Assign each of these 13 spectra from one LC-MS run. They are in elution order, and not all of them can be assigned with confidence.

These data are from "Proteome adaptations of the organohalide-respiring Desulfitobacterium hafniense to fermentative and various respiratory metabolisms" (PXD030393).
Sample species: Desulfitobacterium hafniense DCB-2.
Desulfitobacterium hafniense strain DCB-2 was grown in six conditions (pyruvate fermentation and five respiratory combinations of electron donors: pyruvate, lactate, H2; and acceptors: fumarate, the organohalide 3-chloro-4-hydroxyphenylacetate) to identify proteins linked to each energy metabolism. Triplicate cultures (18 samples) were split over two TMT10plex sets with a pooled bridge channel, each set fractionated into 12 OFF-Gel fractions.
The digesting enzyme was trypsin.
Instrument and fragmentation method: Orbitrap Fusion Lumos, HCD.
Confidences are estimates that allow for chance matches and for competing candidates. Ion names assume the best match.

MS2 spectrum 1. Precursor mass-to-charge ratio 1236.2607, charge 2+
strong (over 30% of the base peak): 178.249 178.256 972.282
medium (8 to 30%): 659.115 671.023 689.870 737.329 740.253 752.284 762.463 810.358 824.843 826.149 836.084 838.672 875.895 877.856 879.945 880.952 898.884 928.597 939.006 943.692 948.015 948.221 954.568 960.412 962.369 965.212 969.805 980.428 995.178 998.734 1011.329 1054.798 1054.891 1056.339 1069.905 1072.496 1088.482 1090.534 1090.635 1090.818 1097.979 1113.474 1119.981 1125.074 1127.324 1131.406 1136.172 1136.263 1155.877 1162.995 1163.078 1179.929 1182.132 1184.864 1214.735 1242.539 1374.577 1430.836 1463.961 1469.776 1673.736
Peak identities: no assignments
Top hit: unknown

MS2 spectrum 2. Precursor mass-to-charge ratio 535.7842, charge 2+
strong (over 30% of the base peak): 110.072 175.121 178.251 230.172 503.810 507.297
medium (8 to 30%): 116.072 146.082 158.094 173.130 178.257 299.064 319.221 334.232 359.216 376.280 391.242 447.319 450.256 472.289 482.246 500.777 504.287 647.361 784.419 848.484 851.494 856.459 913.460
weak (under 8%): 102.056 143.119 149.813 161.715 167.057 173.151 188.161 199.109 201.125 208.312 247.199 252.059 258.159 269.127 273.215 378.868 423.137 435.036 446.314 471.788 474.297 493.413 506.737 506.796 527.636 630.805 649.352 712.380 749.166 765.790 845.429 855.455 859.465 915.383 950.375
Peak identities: no assignments
Top hit: no reliable match

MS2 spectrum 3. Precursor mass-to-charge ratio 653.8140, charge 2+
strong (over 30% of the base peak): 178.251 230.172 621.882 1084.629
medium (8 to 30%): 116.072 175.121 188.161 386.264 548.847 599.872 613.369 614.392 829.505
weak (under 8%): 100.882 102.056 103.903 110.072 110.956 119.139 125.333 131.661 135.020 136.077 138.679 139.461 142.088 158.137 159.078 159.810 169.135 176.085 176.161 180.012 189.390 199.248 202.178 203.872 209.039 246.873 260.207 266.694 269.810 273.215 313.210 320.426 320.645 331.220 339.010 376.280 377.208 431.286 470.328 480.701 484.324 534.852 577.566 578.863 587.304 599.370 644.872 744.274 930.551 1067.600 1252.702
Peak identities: no assignments
Top hit: no confident match

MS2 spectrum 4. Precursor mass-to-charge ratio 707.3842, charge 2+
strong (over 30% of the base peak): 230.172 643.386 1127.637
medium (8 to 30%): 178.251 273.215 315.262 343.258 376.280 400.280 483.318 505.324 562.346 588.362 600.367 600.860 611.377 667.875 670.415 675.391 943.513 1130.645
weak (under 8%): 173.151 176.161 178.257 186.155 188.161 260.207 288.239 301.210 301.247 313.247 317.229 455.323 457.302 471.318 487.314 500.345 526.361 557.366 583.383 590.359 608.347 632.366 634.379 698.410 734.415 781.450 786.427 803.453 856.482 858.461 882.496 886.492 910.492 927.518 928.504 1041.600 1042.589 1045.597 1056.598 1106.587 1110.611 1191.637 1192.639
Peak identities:
y1: 376.28
y2: 505.32
b1: 343.26
b2: 400.28
y2-H2O: 487.31
y4-CH4SO: 675.39
a1: 315.26
intact tag: 230.17
Top hit: (+229.16)-LGM(+15.99)QSM(+15.99)EK(+229.16)
Conf.: 0.35

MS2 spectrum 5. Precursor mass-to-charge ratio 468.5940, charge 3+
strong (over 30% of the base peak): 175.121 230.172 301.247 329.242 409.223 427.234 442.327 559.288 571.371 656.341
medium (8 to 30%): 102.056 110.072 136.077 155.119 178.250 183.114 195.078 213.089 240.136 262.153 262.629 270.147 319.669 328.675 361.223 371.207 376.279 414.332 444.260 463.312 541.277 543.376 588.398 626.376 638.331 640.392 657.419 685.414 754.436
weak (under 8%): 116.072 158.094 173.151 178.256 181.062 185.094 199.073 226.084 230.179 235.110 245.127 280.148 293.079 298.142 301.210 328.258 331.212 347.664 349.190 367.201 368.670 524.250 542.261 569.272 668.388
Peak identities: no assignments
Top hit: not identified

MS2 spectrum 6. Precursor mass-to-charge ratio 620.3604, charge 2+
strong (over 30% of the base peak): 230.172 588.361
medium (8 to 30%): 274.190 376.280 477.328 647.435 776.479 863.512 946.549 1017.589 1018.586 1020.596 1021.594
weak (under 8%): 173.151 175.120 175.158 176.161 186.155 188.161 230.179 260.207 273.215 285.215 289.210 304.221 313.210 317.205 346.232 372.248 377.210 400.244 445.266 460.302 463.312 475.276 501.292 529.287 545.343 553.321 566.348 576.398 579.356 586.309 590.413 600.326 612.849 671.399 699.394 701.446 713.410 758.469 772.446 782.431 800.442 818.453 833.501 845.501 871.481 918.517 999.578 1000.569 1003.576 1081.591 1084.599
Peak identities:
y1: 376.28
y2: 477.33
y3: 590.41
y4: 647.44
y5: 776.48
y6: 863.51
b1: 377.21
y2-NH3: 460.30
y5-H2O: 758.47
y6-H2O: 845.50
b2-CH4SO: 400.24
b3-CH4SO: 529.29
b4-CH4SO: 586.31
b5-CH4SO: 699.39
b6-CH4SO: 800.44
p-CH4SO 2+: 588.36
intact tag: 230.17
Top hit: (+229.16)-M(+15.99)SEGLTK(+229.16)
Conf.: 0.95
Mass error: +9.4 ppm; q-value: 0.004; Species: Desulfitobacterium hafniense

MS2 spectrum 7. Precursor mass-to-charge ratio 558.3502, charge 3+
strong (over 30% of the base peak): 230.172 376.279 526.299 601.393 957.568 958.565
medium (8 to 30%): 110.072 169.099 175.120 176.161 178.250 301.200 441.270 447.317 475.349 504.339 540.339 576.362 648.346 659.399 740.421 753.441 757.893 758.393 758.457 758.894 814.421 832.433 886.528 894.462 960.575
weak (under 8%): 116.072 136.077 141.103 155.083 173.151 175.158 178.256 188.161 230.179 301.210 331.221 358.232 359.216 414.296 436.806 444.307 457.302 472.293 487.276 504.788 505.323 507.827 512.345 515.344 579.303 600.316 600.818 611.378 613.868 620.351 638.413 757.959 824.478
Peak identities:
y1: 376.28
y2: 447.32
y4: 659.40
b1: 301.21
b2: 414.30
b5 2+: 507.83
b7 2+: 613.87
intact tag: 230.17
Top hit: (+229.16)-AIK(+229.16)ENPDAK(+229.16)
Conf.: 0.75

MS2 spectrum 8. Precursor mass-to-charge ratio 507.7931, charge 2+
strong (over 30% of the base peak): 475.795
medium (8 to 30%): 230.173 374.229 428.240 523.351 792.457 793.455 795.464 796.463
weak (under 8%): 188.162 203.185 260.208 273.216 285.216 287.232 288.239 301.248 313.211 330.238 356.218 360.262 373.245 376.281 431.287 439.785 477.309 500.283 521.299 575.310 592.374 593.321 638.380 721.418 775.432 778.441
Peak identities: no assignments
Top hit: unknown

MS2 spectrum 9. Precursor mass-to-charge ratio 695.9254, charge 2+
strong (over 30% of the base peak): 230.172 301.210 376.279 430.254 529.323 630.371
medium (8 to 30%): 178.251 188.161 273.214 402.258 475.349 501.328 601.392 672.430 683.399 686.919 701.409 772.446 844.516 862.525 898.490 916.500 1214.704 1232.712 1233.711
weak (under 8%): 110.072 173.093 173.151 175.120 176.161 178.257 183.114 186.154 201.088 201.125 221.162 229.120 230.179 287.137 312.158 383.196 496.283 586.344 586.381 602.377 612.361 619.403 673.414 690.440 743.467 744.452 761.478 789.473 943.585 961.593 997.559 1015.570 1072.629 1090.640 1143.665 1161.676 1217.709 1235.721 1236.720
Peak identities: no assignments
Top hit: unassigned

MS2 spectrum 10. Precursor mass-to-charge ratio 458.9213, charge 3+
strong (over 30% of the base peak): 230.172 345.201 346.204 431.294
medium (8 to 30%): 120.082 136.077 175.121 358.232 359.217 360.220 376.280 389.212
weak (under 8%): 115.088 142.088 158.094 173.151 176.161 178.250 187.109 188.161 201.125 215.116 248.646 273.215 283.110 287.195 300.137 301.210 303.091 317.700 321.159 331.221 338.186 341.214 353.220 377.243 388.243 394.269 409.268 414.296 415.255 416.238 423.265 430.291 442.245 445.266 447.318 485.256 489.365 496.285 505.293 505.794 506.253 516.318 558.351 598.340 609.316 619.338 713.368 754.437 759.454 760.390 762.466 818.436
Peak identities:
y1: 175.12
y2: 338.19
y3: 485.26
y4: 598.34
y5: 713.37
b1: 377.24
b4 2+: 389.21
y1-NH3: 158.09
y2-NH3: 321.16
b2-NH3: 516.32
b4-NH3: 760.39
imm(F): 120.08
imm(Y): 136.08
intact tag: 230.17
Top hit: (+229.16)-FREDLFYR
Conf.: 0.95
Mass error: +9.1 ppm; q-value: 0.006

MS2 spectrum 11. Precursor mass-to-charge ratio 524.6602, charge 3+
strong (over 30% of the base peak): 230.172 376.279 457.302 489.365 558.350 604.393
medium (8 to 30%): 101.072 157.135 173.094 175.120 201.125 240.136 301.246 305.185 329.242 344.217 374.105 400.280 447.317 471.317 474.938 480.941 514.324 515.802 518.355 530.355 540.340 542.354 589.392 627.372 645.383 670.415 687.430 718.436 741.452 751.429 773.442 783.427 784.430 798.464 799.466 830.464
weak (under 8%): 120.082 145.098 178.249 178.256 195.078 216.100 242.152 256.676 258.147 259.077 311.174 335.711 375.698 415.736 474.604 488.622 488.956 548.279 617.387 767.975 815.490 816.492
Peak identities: no assignments
Top hit: unknown

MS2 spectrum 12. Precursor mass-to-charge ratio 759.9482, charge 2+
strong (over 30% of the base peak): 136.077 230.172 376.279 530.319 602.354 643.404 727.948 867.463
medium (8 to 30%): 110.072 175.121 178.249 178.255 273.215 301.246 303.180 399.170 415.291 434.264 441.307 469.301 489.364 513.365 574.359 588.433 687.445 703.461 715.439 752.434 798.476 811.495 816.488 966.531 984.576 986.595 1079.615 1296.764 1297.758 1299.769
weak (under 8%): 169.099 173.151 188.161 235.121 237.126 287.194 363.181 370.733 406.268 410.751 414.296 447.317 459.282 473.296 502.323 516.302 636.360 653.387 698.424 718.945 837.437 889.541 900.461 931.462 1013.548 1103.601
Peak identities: no assignments
Top hit: unassigned

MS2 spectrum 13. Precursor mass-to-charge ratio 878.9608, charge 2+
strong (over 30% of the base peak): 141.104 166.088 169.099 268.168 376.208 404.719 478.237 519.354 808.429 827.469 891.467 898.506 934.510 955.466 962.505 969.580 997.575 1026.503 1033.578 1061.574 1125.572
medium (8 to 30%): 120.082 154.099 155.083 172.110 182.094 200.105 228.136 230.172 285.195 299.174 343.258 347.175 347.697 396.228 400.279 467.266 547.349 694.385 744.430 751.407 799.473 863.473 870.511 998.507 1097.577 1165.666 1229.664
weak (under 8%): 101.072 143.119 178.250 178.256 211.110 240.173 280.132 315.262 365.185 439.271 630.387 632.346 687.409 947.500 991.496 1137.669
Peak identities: no assignments
Top hit: no confident match